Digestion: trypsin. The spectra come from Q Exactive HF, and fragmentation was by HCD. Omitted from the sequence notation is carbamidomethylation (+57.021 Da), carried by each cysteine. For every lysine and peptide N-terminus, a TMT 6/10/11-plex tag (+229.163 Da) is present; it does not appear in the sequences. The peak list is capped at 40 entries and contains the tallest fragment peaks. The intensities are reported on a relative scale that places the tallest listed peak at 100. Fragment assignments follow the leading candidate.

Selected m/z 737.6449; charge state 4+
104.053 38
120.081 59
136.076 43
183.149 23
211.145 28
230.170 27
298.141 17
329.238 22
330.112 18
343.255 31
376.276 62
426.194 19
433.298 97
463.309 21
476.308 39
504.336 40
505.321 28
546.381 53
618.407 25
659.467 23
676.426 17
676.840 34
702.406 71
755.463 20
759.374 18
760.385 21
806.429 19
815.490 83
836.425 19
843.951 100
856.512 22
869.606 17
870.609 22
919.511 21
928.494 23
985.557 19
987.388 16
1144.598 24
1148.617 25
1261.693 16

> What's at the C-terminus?
K (lysine).

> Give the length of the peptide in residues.
Residues: 21.

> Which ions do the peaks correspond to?
376.276 y1
505.321 y2
618.407 y3
755.463 y4
856.512 y5
985.557 y6
1148.617 y7
843.951 y12^2+
343.255 b1
702.406 b4
815.490 b5
1144.598 b8-18
298.141 int(PAE)
104.053 M immonium
120.081 F immonium
136.076 Y immonium
230.170 intact tag

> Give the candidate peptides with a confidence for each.
IPFDLMDTVPAEQLYETHLEK (almost certain)